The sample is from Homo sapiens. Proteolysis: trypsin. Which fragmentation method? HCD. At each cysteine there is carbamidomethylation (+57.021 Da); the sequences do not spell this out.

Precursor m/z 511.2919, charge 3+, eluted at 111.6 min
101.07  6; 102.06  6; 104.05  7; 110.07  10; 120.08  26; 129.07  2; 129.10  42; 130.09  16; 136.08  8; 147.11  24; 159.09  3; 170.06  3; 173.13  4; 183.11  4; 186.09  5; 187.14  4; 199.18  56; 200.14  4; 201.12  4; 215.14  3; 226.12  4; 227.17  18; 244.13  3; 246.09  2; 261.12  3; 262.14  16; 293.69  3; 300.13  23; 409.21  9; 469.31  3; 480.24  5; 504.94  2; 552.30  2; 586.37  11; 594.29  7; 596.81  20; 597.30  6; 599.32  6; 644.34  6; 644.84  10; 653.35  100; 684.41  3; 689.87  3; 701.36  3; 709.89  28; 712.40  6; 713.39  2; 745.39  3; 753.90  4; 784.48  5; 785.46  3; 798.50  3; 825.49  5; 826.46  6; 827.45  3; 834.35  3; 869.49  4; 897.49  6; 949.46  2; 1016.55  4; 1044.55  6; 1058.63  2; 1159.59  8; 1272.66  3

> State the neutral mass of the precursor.
Evaluating 3 × (m/z − 1.00728) gives 1530.854 Da.

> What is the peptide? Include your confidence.
LLLSRGANINAFDK
P(correct): 99%

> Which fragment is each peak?
101.07 = internal GA-CO; 120.08 = imm. F; 129.07 = internal GA; 129.10 = y1-H2O; 130.09 = y1-NH3; 147.11 = y1; 173.13 = internal LS-CO; 183.11 = internal LS-H2O; 186.09 = internal AN; 199.18 = a2; 201.12 = internal LS; 227.17 = b2; 244.13 = y2-H2O; 262.14 = y2; 409.21 = y3; 480.24 = y4; 594.29 = y5; 596.81 = y11++; 644.34 = y12-H2O++; 644.84 = y12-NH3++; 653.35 = y12++; 709.89 = y13++; 825.49 = b8

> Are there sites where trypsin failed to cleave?
Missed cleavage count: 1; located after R5.

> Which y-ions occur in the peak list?
y1, y2, y3, y4, y5, y11, y12 and y13.

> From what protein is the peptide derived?
Serine/threonine-protein phosphatase 6 regulatory ankyrin repeat subunit A (ANKRD28, O15084), residues 158 to 171.

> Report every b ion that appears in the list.
b2 and b8.